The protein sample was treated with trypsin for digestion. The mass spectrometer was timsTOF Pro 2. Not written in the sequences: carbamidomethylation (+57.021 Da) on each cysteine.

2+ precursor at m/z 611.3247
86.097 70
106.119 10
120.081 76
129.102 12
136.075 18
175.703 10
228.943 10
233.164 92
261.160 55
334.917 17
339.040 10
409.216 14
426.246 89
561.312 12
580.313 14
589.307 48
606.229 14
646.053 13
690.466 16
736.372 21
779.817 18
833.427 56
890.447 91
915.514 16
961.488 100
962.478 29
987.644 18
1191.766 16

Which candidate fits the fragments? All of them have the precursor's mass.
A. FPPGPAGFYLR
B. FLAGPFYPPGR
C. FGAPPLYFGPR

FLAGPFYPPGR, listed as B. Matched b and y ion counts: 0 for A, 7 for B and 0 for C.

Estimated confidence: very strong, 99%
Fragment ions: 961.488 y9 | 233.164 a2 | 890.447 y8 | 426.246 y4 | 120.081 F immonium | 86.097 L/I immonium | 833.427 y7 | 261.160 b2 | 589.307 y5 | 736.372 y6 | 136.075 Y immonium | 409.216 y4-17